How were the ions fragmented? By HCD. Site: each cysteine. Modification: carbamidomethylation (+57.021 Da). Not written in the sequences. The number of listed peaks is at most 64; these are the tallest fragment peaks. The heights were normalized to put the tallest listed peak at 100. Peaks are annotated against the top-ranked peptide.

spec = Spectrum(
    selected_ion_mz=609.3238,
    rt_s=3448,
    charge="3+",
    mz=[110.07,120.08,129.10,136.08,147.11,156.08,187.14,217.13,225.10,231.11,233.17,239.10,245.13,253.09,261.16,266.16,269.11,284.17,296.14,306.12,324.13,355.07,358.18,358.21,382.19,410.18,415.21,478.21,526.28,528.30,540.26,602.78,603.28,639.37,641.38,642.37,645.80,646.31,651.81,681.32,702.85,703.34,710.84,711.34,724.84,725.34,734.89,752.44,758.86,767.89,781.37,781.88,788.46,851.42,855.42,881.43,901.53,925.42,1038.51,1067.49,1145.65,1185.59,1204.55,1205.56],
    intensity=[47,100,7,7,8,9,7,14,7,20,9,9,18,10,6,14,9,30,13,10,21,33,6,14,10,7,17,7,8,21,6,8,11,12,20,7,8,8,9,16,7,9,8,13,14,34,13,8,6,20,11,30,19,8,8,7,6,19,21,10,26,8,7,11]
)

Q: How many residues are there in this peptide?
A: It has 15 residues.

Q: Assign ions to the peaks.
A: y1 +K = 147.11; y2 +H = 284.17; y3 +M = 415.21; y4 +I = 528.30; y5 +L = 641.38; y6 +F = 788.46; y7 +L = 901.53; y9 +PF = 1145.65; y12(2+) +ADH = 734.89; b3 +(-17.03)-QFV = 358.18; b8 = 925.42; b9 +L = 1038.51; b10 +F = 1185.59; y1-H2O = 129.10; y2-H2O = 266.16; a2 = 231.11; internal-PF-CO = 217.13; internal-DH-CO = 225.10; internal-FL-CO = 233.17; internal-PF = 245.13; internal-DH = 253.09; internal-FL = 261.16; internal-MH = 269.11; internal-ADH = 324.13; internal-PFL = 358.21; internal-HPF = 382.19; imm. H = 110.07; imm. F = 120.08

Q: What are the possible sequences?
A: {"(-17.03)-QFVADHPFLFLIMHK": 0.99}

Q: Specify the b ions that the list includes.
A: b3, b8, b9 and b10.

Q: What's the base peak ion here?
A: The annotation at m/z 120.08 is imm. F, which stands for the immonium ion of phenylalanine.

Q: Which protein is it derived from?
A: Plasminogen activator inhibitor 2 (SERPINB2, P05120), residues 387 to 401.

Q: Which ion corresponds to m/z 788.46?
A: m/z 788.46 = y6; the last 6 residues (FLIMHK), charge 1+.